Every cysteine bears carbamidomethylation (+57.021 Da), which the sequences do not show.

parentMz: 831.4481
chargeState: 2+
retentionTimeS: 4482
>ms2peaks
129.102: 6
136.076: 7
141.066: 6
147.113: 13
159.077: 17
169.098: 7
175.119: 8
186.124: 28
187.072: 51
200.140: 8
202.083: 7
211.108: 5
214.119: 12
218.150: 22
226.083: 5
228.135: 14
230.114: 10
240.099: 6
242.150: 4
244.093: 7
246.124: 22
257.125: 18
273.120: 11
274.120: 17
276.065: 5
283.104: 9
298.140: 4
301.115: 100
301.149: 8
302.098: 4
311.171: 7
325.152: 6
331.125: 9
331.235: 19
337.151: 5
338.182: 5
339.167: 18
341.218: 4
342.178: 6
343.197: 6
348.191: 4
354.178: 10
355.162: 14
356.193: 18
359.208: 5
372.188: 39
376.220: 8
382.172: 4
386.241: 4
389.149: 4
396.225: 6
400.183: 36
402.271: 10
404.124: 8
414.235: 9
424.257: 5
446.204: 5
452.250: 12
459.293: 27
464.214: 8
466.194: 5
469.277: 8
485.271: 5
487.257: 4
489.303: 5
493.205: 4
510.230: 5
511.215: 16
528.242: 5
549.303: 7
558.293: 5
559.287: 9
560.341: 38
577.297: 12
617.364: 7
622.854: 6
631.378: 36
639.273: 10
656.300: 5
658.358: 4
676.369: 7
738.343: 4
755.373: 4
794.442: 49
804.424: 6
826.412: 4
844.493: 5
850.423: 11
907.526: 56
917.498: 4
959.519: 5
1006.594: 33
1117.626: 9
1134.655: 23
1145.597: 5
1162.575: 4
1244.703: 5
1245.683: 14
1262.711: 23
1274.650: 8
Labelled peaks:
147.113 y1
218.150 y2
331.235 y3
402.271 y4
459.293 y5
560.341 y6
631.378 y7
794.442 y8
907.526 y9
1006.594 y10
1134.655 y11
1262.711 y12
187.072 b2
301.115 b3
400.183 b4
528.242 b5
656.300 b6
755.373 b7
129.102 y1-H2O
200.140 y2-H2O
1117.626 y11-NH3
1244.703 y12-H2O
1245.683 y12-NH3
622.854 y12-H2O 2+
283.104 b3-H2O
382.172 b4-H2O
510.230 b5-H2O
511.215 b5-NH3
639.273 b6-NH3
738.343 b7-NH3
159.077 a2
273.120 a3
372.188 a4
186.124 internal NV-CO
214.119 internal NV
228.135 internal VQ
230.114 internal ATG
242.150 internal GAL
244.093 internal Q[Deamidated]N
257.125 internal QQ
301.149 internal ATGA
341.218 internal QVI
342.178 internal NVQ
343.197 internal TGAL
348.191 internal IYA
356.193 internal VQQ
469.277 internal QQVI
136.076 imm Y
Proposed sequence: GQ[Deamidated]NVQQVIYATGALAK 98%
Mods: deamidation on Q2
Elemental formula: C73H120N20O24
Precursor mass error: +1.9 ppm
Source protein: Myosin-7 (MYH7, P12883)
Position in protein: 414-429
Species: Homo sapiens
Observed mass: 1660.882 Da
Stretches of unproven order: G1-Q2

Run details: The specimen is from Homo sapiens. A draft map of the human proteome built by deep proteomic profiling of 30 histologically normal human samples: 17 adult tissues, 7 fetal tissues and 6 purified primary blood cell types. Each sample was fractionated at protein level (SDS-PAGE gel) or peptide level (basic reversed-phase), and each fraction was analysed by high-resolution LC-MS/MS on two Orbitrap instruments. Sample details: clinical group: histologically normal; time: fetal; material: heart; extract: basic reversed-phase peptide fractionation; method: basic reversed-phase fractionation, LTQ Orbitrap Elite; fraction: 07. The proteins had been digested by trypsin. Fragmentation used: HCD.